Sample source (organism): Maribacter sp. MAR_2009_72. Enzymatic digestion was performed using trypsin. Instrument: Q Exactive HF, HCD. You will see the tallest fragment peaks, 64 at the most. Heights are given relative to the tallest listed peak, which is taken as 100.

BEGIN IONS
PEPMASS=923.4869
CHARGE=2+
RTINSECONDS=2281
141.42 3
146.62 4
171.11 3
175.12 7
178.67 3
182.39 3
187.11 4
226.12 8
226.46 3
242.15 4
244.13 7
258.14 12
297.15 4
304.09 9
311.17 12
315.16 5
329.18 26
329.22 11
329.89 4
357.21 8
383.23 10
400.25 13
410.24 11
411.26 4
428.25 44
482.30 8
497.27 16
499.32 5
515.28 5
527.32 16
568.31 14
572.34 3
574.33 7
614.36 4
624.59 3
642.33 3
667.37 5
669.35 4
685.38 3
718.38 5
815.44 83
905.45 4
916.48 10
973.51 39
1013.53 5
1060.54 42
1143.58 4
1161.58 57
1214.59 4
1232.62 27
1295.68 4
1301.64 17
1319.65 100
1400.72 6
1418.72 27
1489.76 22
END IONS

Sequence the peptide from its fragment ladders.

For precursor m/z 923.4869 and charge 2+: neutral mass 1844.959 Da.

y ladder, read from the C-terminal end, beginning with water plus a proton (19.018):
y1 175.12: +156.10 = R
y 574.33: +399.21 = a gap of unknown composition
y 718.38: +144.05 = a gap that may be G + S (this step gives no order)
y 815.44: +97.06 = P
y 916.48: +101.04 = T
y 973.51: +57.03 = G
y 1060.54: +87.03 = S
y 1161.58: +101.04 = T
y 1232.62: +71.04 = A
y 1319.65: +87.03 = S
y 1418.72: +99.07 = V
y 1489.76: +71.04 = A
From the last y ion to the intact peptide (MH+): 356.21 = a gap of unknown composition

Reading the b ions from the N-terminus, with a proton (1.007) as the start:
b2 187.11: +186.10 = a gap that may be S + V (this step gives no order)
b3 244.13: +57.02 = G
b4 357.21: +113.08 = L/I
b5 428.25: +71.04 = A
b6 527.32: +99.07 = V
b8 685.38: +158.06 = a gap that may be A + S, or G + T (this step gives no order)

What the steps support is <186.10>GLAVSATSGTP<144.05><399.21>R; they leave the rest open. Mass does not tell L from I, so L stands for either.

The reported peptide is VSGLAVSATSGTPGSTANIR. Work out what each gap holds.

Gap 186.10 -> VS (186.100)
Gap 144.05 -> GS (144.053)
Gap 399.21 -> TANI (399.212)
Calculated mass 1844.959 Da; observed 1844.959 Da.

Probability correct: 99%
Marked peaks:
y1	175.12
y5	574.33
y7	718.38
y8	815.44
y9	916.48
y10	973.51
y11	1060.54
y12	1161.58
y13	1232.62
y14	1319.65
y15	1418.72
y16	1489.76
b2	187.11
b3	244.13
b4	357.21
b5	428.25
b6	527.32
b8	685.38
y12-H2O	1143.58
y14-H2O	1301.64
y15-H2O	1400.72
b3-H2O	226.12
b5-H2O	410.24
a4	329.22
a5	400.25
a6	499.32
internal GL	171.11
internal GLA	242.15
internal SGL	258.14
internal SGLA	329.18